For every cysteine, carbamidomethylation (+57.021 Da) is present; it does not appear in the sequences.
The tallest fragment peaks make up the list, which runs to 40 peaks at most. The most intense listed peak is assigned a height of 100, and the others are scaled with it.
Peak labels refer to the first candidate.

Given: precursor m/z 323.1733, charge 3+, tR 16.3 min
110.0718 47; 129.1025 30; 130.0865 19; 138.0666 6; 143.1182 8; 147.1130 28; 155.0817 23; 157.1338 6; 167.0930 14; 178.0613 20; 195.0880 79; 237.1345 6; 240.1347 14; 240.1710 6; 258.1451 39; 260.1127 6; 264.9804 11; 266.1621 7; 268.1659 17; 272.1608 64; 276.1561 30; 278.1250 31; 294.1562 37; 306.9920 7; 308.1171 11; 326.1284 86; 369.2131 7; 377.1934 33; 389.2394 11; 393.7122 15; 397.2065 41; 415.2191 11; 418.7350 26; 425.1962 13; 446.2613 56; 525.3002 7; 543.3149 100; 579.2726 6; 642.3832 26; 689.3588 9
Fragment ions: 543.3149 (y5), 326.1284 (b3), 195.0880 (int. GH), 272.1608 (y5++), 446.2613 (y4), 110.0718 (immonium H), 397.2065 (int. PGIE), 258.1451 (y2-H2O), 294.1562 (int. GHV), 276.1561 (y2), 129.1025 (y1-H2O), 147.1130 (y1), 418.7350 (y8++), 642.3832 (y6), 155.0817 (int. PG), 130.0865 (y1-NH3), 268.1659 (int. PGI), 167.0930 (int. GH-CO), 425.1962 (b4), 308.1171 (b3-H2O), 389.2394 (y3), 525.3002 (y5-H2O), 237.1345 (int. HV), 579.2726 (b6)
Sequence: MGHVPGIEK
ID confidence: 0.99
Next best: none in contention
Modifications: none; Share of listed intensity explained: 81%; Bonds covered: 7 of 8; From protein: TraB domain-containing protein (TRABD, Q9H4I3); Position in protein: 298-306; Protein's organism: Homo sapiens; Measured neutral mass: 966.498 Da

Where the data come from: The sample was obtained from Homo sapiens. Spectra were acquired by HCD fragmentation.